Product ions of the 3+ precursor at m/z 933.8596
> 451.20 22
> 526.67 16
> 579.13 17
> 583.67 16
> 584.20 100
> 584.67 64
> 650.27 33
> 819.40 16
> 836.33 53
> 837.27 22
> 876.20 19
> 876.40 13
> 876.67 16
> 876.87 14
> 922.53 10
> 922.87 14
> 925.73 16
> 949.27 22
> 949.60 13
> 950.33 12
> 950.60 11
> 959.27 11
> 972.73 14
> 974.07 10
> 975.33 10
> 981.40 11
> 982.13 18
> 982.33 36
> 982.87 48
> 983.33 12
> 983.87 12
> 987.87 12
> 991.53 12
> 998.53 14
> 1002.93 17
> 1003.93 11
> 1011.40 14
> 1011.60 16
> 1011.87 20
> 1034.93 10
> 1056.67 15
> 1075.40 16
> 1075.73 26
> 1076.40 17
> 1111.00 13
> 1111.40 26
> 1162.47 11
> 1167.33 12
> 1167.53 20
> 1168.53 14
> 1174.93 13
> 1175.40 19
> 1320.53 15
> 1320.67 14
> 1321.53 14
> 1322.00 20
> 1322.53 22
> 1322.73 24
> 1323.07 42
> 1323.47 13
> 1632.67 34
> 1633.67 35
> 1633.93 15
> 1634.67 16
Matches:
  [+304.2071]-SLK[+304.2071]DDPSQSANVLGEAQK[+304.2071] (0.99)
PTMs: a TMTpro tag on the N-terminus, a TMTpro tag on K3 and a TMTpro tag on K18
Molecular formula: C102[13C]21H206N26[15N]6O40
Calculated monoisotopic mass: 2798.5596 Da
Error: -0.9 ppm
Explained intensity: 44%
From protein: Immunoglobulin G-binding protein A (spa, P38507)
Residues: 67-84
Measured neutral mass: 2798.557 Da
Peptide ends: one end was not made by the enzyme
Peak identities:
y1: 451.20
b4++: 526.67
y2: 579.13
b5++: 584.20
y3: 650.27
b10++ or y5-NH3: 819.40
y5: 836.33
y5 isotope: 837.27
b11++: 876.20
y15-H2O++: 922.87
b12++: 925.73
b13++: 982.87
b14++: 1011.40
b15++: 1075.73
b16++: 1111.00
y8: 1162.47
b5: 1167.53
b5 isotope: 1168.53
b17++: 1174.93
y10: 1320.53
y13: 1632.67
y13 isotope: 1633.67

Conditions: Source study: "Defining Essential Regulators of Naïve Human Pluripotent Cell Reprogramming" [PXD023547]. Sample organism: Homo sapiens. Sample details: material: pluripotent stem cell chromatin; extract: anti-PCGF3+5 chromatin immunoprecipitation (RIME). Digestion enzyme: trypsin. The measurements used Orbitrap Fusion Lumos as the mass spectrometer and CID for fragmentation. Fragment m/z values are accurate only to about 0.5.